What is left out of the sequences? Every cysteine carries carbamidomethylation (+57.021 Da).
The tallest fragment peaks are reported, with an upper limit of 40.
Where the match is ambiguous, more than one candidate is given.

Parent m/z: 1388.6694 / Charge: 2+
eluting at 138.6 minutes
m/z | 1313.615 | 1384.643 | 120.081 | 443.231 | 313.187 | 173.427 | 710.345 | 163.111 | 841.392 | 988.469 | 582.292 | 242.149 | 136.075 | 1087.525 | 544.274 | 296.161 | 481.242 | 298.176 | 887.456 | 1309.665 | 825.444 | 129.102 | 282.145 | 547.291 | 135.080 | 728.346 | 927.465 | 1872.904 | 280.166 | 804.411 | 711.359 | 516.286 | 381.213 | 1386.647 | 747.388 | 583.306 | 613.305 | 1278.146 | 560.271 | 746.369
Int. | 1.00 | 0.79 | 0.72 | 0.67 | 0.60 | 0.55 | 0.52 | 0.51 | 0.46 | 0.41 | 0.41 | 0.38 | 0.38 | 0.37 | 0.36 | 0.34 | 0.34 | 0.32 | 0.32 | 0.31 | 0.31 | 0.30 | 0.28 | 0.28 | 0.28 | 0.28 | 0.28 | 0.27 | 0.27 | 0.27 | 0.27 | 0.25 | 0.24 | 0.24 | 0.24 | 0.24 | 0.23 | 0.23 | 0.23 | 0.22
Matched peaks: 120.081: imm. F, 129.102: y1-H2O, 136.075: imm. Y, 296.161: b3, 481.242: y4, 560.271: PDYIA internal, 582.292: y5, 710.345: y6, 746.369: b7, 841.392: y7, 988.469: y8, 1087.525: y9, 1313.615: y11, 1384.643: y12, 1872.904: y16
Plausible peptides:
1) (pyro)-QLAYSTVGTPDYIAPEVFMQTGYNK (fairly confident)
PTMs: cyclisation to pyroglutamate on the N-terminus
Monoisotopic mass: 2775.3102 Da
Precursor mass error: +5.1 ppm
Intensity explained: 45%
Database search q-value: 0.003
Protein: Serine/threonine-protein kinase 38-like (STK38L, Q9Y2H1)
Residues: 278-302
Taxon: Homo sapiens
Observed mass: 2775.324 Da
Order taken from the database: Q1-A3, Y4-V7, G8-T9, P10-I13, P15-E16, G22-K25

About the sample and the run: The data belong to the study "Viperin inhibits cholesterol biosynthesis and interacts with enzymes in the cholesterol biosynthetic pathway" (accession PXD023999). This sample is of Homo sapiens origin. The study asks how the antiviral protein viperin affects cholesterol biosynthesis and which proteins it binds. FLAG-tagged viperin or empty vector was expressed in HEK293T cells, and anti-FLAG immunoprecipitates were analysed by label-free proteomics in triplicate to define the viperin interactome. Sample details: strain: HEK293T; material: cells; genotype: 3x-FLAG empty vector; treatment: anti-FLAG pull-down; extract: anti-FLAG immunoprecipitation. The enzyme used for digestion was trypsin. The spectra come from Orbitrap Fusion, and fragmentation was by HCD.